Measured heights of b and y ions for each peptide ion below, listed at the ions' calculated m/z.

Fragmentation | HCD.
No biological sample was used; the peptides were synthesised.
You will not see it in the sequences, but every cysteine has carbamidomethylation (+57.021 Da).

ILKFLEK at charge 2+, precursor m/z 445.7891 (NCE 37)
productMz:777.487 int:51 id:y6; productMz:664.403 int:79 id:y5; productMz:536.308 int:100 id:y4; productMz:502.339 int:14 id:b4; productMz:389.247 int:90 id:y6(2+); productMz:389.239 int:90 id:y3; productMz:355.270 int:5 id:b3; productMz:332.705 int:8 id:y5(2+);
productMz:276.155 int:36 id:y2; productMz:227.175 int:13 id:b2; productMz:147.113 int:62 id:y1

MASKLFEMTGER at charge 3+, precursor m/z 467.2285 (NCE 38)
productMz:1110.561 int:3 id:y9; productMz:982.466 int:68 id:y8; productMz:938.447 int:1 id:b8; productMz:869.382 int:100 id:y7; productMz:807.407 int:4 id:b7; productMz:722.314 int:49 id:y6; productMz:678.364 int:2 id:b6; productMz:634.819 int:1 id:y11(2+);
productMz:599.300 int:1 id:y10(2+); productMz:593.271 int:69 id:y5; productMz:555.784 int:3 id:y9(2+); productMz:531.296 int:5 id:b5; productMz:462.231 int:81 id:y4; productMz:418.212 int:7 id:b4; productMz:361.183 int:46 id:y3; productMz:304.162 int:7 id:y2;
productMz:290.117 int:3 id:b3; productMz:231.619 int:2 id:y4(2+); productMz:203.085 int:12 id:b2; productMz:181.095 int:2 id:y3(2+); productMz:175.119 int:57 id:y1

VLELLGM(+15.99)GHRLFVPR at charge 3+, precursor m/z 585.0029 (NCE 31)
productMz:827.466 int:19 id:y14(2+); productMz:770.924 int:100 id:y13(2+); productMz:706.403 int:50 id:y12(2+); productMz:649.861 int:48 id:y11(2+); productMz:631.393 int:1 id:y5; productMz:618.350 int:14 id:b11(2+); productMz:593.319 int:47 id:y10(2+); productMz:564.808 int:3 id:y9(2+);
productMz:491.291 int:4 id:y8(2+); productMz:462.780 int:2 id:y7(2+); productMz:455.286 int:7 id:b4; productMz:394.250 int:2 id:y6(2+); productMz:371.240 int:1 id:y3; productMz:342.202 int:19 id:b3; productMz:272.172 int:4 id:y2; productMz:213.160 int:39 id:b2;
productMz:175.119 int:6 id:y1

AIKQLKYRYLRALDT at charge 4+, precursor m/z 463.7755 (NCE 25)
productMz:834.483 int:1 id:y13(2+); productMz:770.436 int:7 id:y12(2+); productMz:706.406 int:3 id:y11(2+); productMz:649.864 int:3 id:y10(2+); productMz:594.353 int:26 id:y14(3+); productMz:585.817 int:9 id:y9(2+); productMz:578.346 int:40 id:b14(3+); productMz:575.315 int:1 id:y5;
productMz:556.658 int:100 id:y13(3+); productMz:554.366 int:1 id:b5; productMz:540.003 int:5 id:b13(3+); productMz:513.960 int:2 id:y12(3+); productMz:504.285 int:1 id:y8(2+); productMz:502.309 int:1 id:b12(3+); productMz:478.630 int:1 id:b11(3+); productMz:471.273 int:1 id:y11(3+);
productMz:441.282 int:2 id:b4; productMz:433.579 int:1 id:y10(3+); productMz:423.266 int:1 id:b7(2+); productMz:388.901 int:1 id:b9(3+); productMz:341.734 int:1 id:b6(2+); productMz:334.547 int:1 id:b8(3+); productMz:313.223 int:1 id:b3; productMz:235.092 int:4 id:y2;
productMz:221.145 int:1 id:b4(2+); productMz:185.128 int:12 id:b2; productMz:120.066 int:19 id:y1